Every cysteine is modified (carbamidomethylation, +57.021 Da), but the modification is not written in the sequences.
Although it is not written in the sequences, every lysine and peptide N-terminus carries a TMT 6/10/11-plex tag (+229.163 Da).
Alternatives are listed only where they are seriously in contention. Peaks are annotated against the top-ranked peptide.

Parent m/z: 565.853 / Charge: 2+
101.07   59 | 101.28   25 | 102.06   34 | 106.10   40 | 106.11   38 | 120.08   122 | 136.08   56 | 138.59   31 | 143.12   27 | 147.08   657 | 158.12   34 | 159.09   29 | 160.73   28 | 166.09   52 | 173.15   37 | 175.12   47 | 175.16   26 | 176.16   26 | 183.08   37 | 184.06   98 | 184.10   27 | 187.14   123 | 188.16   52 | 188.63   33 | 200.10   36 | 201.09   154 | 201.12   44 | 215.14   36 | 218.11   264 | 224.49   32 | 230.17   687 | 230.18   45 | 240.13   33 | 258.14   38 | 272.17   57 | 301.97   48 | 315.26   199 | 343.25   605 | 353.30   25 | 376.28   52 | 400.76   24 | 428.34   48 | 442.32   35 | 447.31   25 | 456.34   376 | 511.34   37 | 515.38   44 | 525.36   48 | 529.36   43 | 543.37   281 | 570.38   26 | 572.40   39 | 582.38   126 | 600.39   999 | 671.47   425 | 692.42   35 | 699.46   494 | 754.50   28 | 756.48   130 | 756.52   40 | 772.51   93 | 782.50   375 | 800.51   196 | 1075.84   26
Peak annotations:
147.08 → y1 +Q
218.11 → y2 +A
343.25 → b1 +L
456.34 → b2 +L
543.37 → b3 +S
600.39 → b4 +G
699.46 → b5 +V
800.51 → b6 +T
200.10 → y2-H2O
201.09 → y2-NH3
525.36 → b3-H2O
582.38 → b4-H2O
782.50 → b6-H2O
315.26 → a1
428.34 → a2
515.38 → a3
572.40 → a4
671.47 → a5
772.51 → a6
187.14 → internal TI-CO
201.12 → internal LS
215.14 → internal TI
240.13 → internal LSG-H2O
258.14 → internal LSG
101.07 → imm Q
230.17 → cleaved tag
Call: LLSGVTIAQ (confidence 99%)
Elemental formula: C48[13C]4H92N11[15N]O15
Theoretical neutral mass: 1129.6910 Da
Cleavages seen: 8 of 8
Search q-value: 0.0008
Precursor neutral mass: 1129.691 Da
Cleavage: one end was not made by the enzyme
Stretches of unproven order: none

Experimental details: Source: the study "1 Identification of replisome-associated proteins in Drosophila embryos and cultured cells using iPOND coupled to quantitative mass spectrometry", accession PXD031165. Sampled organism(s): Drosophila melanogaster. Recorded for this sample: material: whole embryos; time: 3-5 h after egg laying (post-MZT); extract: iPOND streptavidin pull-down of EdU-labelled nascent chromatin; multiplexed conditions: EdU pulse and thymidine chase replicates. Proteolysis was carried out with trypsin. Fragmentation used: HCD.